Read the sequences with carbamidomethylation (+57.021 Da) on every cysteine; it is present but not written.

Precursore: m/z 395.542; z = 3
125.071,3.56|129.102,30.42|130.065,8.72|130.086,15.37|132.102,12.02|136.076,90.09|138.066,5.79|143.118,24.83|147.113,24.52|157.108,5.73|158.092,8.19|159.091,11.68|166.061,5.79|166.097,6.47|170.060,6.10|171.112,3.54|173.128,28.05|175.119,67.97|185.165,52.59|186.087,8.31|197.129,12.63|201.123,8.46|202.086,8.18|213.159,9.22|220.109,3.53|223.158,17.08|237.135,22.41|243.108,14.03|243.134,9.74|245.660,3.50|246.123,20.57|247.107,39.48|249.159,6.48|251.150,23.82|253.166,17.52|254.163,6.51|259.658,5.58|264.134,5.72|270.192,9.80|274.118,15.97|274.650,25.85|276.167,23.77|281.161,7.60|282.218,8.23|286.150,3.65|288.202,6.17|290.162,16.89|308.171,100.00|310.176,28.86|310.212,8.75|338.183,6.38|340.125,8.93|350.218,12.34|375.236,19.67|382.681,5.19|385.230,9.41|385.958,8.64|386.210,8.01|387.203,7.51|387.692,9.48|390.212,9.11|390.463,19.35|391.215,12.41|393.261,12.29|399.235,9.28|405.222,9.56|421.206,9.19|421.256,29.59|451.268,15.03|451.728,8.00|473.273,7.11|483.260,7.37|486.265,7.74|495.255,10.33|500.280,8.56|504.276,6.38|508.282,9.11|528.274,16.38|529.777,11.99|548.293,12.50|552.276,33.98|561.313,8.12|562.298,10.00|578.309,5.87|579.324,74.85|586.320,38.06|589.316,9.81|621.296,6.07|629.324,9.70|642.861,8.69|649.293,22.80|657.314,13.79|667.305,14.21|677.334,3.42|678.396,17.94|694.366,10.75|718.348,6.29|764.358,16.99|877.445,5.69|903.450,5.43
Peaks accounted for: 147.113 y1; 310.176 y2; 495.255 y4; 552.276 y5; 667.305 y6; 764.358 y7; 382.681 y7 2+; 877.445 y8; 171.112 b2; 308.171 b3; 421.256 b4; 259.658 b5 2+; 129.102 y1-H2O; 130.086 y1-NH3; 421.206 y3-NH3; 649.293 y6-H2O; 290.162 b3-H2O; 143.118 a2; 393.261 a4; 243.108 internal-GGQ; 350.218 internal-VHL; 136.076 imm. Y
Likeliest peptide: AVHLPS(+27.99)GGQYK
Probability correct: 0.90
Next best: none in contention
Modifications: formylation on S6
Molecular formula: C53H81N15O16
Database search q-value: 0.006
Taxon: Homo sapiens
Order taken from the database: A1-V2, G8-Q9

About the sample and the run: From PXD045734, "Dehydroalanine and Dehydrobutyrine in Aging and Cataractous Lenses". The analysed material came from Homo sapiens. The sample: material: lens fiber cells; extract: urea-insoluble fraction; lens region: outer nucleus. The digestion used trypsin. Spectra from Q Exactive, fragmentation method HCD.